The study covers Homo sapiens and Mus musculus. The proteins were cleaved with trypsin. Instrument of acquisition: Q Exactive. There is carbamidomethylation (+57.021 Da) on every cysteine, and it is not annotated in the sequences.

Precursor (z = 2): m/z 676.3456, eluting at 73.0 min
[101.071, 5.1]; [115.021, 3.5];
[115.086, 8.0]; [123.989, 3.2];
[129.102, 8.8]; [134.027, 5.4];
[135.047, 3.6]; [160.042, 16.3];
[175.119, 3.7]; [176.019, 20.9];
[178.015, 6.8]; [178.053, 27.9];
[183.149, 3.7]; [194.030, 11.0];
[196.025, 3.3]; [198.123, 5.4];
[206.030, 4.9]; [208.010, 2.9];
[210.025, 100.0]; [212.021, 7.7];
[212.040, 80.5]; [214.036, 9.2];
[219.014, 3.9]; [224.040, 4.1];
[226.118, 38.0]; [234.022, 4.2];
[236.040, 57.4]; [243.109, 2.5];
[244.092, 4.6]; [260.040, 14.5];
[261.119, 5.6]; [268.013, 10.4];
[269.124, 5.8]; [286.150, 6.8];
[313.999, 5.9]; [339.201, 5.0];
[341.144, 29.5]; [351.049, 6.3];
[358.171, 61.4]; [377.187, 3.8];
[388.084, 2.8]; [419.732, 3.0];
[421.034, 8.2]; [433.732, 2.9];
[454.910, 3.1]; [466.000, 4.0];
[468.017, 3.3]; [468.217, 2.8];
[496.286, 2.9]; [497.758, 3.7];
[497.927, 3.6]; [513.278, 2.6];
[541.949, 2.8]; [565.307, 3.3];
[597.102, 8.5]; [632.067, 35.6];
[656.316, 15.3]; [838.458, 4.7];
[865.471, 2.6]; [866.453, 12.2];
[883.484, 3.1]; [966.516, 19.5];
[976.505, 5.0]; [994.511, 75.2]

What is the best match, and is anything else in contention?
ERPLCPLQPQN [almost certain]

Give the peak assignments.
  994.511 b8+
  358.171 y3+
  341.144 y3-NH3+
  966.516 a8+
  656.316 b5+
  866.453 b7+
  286.150 b2+
  269.124 b2-NH3+
  261.119 y2+
  101.071 imm. Q
  339.201 int. PLQ
  976.505 b8-H2O+
  838.458 a7+
  244.092 y2-NH3+
  377.187 b6++
  497.758 b8++
  496.286 b4+
  433.732 b7++
  468.217 y4-H2O+
  243.109 y2-H2O+

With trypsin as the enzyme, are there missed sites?
There are none.

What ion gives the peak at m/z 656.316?
m/z 656.316 is due to b5+, that is, the first 5 residues (ERPLC), charge 1+.

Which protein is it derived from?
Clustered mitochondria protein homolog (CLUH, O75153, Homo sapiens), residues 196 to 206; it is shared, with other genes numbering 1.